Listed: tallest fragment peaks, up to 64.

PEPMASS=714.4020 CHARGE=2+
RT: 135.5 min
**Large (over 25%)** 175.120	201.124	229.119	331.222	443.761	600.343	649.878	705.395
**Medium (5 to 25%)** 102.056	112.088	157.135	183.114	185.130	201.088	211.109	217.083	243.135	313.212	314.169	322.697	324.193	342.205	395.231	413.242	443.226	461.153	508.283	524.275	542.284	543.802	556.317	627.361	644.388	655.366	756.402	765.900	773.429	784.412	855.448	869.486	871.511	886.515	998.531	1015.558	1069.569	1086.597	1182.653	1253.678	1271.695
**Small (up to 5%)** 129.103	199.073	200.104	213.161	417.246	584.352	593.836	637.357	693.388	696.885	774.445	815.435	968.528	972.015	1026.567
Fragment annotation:
102.056 a(1)
112.088 imm R-NH3
157.135 int. LA-CO
175.120 y(1)
185.130 int. LA
201.088 int. AE
201.124 a(2)
211.109 b(2)-H2O
213.161 int. VL
229.119 b(2)
243.135 int. EL
313.212 y(2)-H2O
324.193 b(3)-H2O
331.222 y(2)
342.205 b(3)
395.231 b(4)-H2O
413.242 b(4)
443.761 y(7)++
508.283 y(8)++
524.275 b(5)-H2O
542.284 b(5)
543.802 y(9)++
600.343 y(10)++
627.361 y(5)-NH3
637.357 b(6)-H2O
644.388 y(5)
649.878 y(11)++
655.366 b(6)
705.395 parent-H2O++
756.402 y(6)-NH3
773.429 y(6)
784.412 b(7)
855.448 b(8)
869.486 y(7)-NH3
886.515 y(7)
968.528 b(9)
998.531 y(8)-NH3
1015.558 y(8)
1069.569 y(9)-NH3
1086.597 y(9)
1182.653 y(10)-NH3
1253.678 b(11)
Potential peptides: {"EVLAELEALERR": "confident, 99%"}
Calculated mass: 1426.7780 Da
Precursor mass error: +8.0 ppm
Share of listed intensity explained: 84%
From protein: Phosphoenolpyruvate carboxykinase [GTP], mitochondrial (PCK2, Q16822)
Position in protein: 625-636
Taxon: Homo sapiens
Order taken from the database: none

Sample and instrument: Sample origin: Homo sapiens. The sample: method: Q Exactive, LC-MS/MS. Protein cleavage by trypsin. Ion dissociation was performed by HCD.